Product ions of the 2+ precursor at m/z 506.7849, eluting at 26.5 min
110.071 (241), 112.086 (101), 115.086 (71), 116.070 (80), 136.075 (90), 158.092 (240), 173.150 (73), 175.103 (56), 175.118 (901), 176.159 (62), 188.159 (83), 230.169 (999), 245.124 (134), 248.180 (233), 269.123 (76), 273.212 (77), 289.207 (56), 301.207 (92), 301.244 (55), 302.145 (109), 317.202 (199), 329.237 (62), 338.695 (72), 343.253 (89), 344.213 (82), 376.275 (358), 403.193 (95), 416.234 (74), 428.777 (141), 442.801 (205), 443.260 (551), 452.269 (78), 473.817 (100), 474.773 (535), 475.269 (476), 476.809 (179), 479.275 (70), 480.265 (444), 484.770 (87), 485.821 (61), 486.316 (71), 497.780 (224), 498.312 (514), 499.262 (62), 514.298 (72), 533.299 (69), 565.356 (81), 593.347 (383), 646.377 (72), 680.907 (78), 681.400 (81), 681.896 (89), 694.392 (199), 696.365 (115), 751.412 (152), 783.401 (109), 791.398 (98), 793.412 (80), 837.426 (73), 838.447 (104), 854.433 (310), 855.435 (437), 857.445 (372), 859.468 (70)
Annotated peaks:
ion	m/z
y1 +R	175.118
y5	533.299
y6 +Y	696.365
b1 +(+229.16)-S	317.202
b2 +Y	480.265
b3 +L	593.347
b4 +T	694.392
b5 +G	751.412
b6 +S	838.447
y1-NH3	158.092
y2-NH3	245.124
y3-NH3	302.145
y4-NH3	403.193
a1	289.207
a2	452.269
a3	565.356
p-H2O^2	497.780
Imm-R-NH3	112.086
Imm-Y	136.075
tag ion	230.169
Leading candidate: (+229.16)-SYLTGSR, probability 0.98
Modified residues: a TMT 6/10/11-plex tag on the N-terminus
Share of listed intensity explained: 41%
Bonds covered: 6 of 6
Termini: one end was not made by the enzyme

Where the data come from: The study's record names Homo sapiens and Mus musculus. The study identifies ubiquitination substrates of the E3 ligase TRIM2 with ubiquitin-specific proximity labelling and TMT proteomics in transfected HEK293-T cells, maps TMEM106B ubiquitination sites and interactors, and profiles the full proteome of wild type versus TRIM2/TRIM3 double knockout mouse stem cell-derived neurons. The sample: method: TMT isobaric labelling, high pH reversed-phase fractionation, nanoLC-MS/MS DDA; fraction: fraction 11. Peptides were produced with trypsin as the protease. These are HCD spectra.